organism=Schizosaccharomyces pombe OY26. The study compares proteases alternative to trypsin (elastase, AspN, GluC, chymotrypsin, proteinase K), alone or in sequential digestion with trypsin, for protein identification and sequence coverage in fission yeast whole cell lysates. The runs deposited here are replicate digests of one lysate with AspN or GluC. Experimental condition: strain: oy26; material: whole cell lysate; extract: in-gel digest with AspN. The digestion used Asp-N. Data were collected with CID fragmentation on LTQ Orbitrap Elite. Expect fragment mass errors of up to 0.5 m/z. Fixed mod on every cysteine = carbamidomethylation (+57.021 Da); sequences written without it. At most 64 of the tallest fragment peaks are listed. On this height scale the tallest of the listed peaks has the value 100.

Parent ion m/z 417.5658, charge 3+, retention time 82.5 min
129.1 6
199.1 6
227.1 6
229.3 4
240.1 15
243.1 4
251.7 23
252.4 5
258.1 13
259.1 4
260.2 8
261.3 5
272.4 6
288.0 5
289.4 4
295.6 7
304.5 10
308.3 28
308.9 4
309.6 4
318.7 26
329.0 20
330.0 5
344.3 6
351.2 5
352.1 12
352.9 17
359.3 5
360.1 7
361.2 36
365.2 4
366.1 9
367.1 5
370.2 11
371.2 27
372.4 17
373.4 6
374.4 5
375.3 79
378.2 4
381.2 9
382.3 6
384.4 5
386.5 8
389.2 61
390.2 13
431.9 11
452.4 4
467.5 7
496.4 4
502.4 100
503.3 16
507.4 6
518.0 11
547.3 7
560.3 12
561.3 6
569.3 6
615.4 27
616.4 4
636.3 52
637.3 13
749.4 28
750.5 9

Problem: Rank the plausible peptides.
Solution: CKFAELIEKI [0.99]

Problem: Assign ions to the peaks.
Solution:
502.4 y4
375.3 b6++
389.2 y3
636.3 b5
749.4 b6
308.3 y5++
615.4 y5
371.2 y3-H2O
318.7 b5++
251.7 y4++
503.3 y4 13C
390.2 y3 13C
637.3 b5 13C
560.3 b9++
431.9 b7++
750.5 b6 13C
366.1 b6-H2O++
260.2 y2
507.4 b4
496.4 b8++
616.4 y5 13C